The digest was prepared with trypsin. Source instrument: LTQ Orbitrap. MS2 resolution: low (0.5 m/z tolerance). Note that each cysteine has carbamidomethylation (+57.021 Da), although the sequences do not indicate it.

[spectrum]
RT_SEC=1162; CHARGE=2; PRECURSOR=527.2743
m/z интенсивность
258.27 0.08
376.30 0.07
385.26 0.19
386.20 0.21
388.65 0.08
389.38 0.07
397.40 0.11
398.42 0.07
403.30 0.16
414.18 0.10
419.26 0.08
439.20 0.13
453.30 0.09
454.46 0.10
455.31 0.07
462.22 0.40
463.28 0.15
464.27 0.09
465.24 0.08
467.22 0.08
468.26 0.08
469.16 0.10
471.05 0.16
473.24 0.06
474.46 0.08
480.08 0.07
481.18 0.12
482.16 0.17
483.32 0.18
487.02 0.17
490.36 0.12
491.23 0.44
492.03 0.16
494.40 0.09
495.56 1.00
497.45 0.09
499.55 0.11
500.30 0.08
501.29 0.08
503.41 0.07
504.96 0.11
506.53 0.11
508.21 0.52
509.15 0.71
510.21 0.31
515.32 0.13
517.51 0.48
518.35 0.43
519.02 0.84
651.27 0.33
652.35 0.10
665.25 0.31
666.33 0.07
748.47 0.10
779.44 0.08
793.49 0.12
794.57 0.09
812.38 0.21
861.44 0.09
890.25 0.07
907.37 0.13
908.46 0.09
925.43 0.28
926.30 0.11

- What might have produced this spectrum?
  KLM[Oxidation]FDQQK (high)

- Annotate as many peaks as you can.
  258.27 = y_2-NH3 | 385.26 = y_3-H2O | 386.20 = y_3-NH3 | 389.38 = b_3 | 403.30 = y_3 | 651.27 = b_5 | 652.35 = b_5 13C | 665.25 = y_5 | 666.33 = y_5 13C | 779.44 = b_6 | 812.38 = y_6 | 890.25 = b_7-NH3 | 907.37 = b_7 | 908.46 = b_7 13C | 925.43 = y_7 | 926.30 = y_7 13C

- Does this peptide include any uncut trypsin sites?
  Missed after K1; count 1.

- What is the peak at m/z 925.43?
  m/z 925.43 is labelled y_7, which refers to the last 7 residues (LMFDQQK), charge 1+.

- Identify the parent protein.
  1-phosphatidylinositol 4,5-bisphosphate phosphodiesterase gamma-2 (Plcg2, Q8CIH5), residues 208 to 215.